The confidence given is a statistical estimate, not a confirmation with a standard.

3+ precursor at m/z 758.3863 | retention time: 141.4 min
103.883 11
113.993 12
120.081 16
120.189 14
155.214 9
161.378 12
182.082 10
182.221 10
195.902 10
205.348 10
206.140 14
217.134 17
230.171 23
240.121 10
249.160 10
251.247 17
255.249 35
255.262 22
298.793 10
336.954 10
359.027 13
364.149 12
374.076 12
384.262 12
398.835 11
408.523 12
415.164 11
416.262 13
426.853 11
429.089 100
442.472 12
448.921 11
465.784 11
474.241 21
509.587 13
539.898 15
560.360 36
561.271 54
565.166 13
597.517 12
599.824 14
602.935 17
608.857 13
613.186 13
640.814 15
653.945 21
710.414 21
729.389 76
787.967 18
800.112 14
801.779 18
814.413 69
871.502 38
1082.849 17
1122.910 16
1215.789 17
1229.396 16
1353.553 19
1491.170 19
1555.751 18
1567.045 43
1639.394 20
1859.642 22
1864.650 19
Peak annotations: 416.262 (y3+) | 729.389 (y6+) | 474.241 (b2+) | 561.271 (b3+) | 814.413 (b6+) | 120.081 (Imm-F) | 230.171 (intact tag)
Match: [TMT6plex]-EDSPVGPFLQNMPSEQIR (confidence 90%)
Calculated monoisotopic mass: 2272.1361 Da
Error: +0.4 ppm
Share of listed intensity explained: 22%
Cleavages seen: 5 of 17
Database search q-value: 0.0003
Taxon: Cyprinodon variegatus

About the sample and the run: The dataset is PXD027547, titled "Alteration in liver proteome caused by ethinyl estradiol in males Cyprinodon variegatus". The specimen is from Cyprinodon variegatus. Sample conditions: run type: fraction series; material: liver; sex: male; TMT mix: 5 ethinyl estradiol 100 ng/L pools and 5 solvent control (DMSO) pools; time: 7 days exposure. Cleavage enzyme: trypsin. The mass spectrometer was LTQ Orbitrap Elite.